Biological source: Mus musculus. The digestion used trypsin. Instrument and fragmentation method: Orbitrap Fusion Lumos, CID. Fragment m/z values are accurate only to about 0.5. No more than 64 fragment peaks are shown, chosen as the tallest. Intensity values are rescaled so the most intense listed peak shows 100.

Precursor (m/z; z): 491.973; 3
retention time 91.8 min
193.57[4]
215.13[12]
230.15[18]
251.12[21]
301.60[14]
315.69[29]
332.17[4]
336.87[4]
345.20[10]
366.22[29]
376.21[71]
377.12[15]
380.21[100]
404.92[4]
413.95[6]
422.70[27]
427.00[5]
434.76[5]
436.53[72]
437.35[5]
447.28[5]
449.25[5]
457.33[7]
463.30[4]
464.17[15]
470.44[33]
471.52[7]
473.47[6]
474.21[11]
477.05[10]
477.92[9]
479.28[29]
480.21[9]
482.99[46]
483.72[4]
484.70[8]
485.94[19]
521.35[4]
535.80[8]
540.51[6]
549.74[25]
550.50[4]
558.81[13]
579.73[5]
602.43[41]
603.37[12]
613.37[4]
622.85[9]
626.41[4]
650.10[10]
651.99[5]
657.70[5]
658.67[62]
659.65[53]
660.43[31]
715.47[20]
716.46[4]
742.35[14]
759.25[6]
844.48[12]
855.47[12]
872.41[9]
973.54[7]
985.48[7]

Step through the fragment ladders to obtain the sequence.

Neutral precursor mass: 1472.897 Da, from m/z 491.973 at charge 3+.

y series | from C-terminus | start H2O + H+ (19.018):
y1 376.21: +357.19 = K(+229.16)
y3 602.43: +226.22 = perhaps E + P, or L/I + L/I (order unknown)
y4 715.47: +113.04 = L/I
y5 844.48: +129.01 = E
y6 973.54: +129.06 = E
Step from the last y ion to MH+: 500.36 = perhaps D + R, after taking off the terminal +229.16 (order unknown)

Series: b; read from: N-terminus; start: a proton (1.007):
b? 759.25: +758.24 = unidentified residues
b? 872.41: +113.16 = L/I
b? 985.48: +113.07 = L/I
Last b ion to MH+ minus water: 470.41 = perhaps K(+229.16) + L/I (order unknown)

Between the cleavages of b 985.48 and y 376.21, by the precursor mass: 113.22 = L/I

These steps get as far as [500.36]EELLLK[TMT6plex], leaving the gaps open. L = Leu or Ile.

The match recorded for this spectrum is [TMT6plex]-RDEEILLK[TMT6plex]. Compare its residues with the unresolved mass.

[TMT6plex]-RD weighs 500.291, for the gap of 500.36.
The whole peptide comes to 1472.897 Da, against 1472.897 measured.

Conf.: 99%
Fragment assignments:
193.57  b1²⁺
251.12  b2²⁺
301.60  y3²⁺
315.69  b3²⁺
376.21  y1
377.12  y1 isotope
380.21  b4²⁺
422.70  y5²⁺
436.53  b5²⁺
485.94  precursor-H2O³⁺
549.74  b7²⁺
602.43  y3
603.37  y3 isotope
715.47  y4
716.46  y4 isotope
759.25  b4
844.48  y5
872.41  b5
973.54  y6
985.48  b6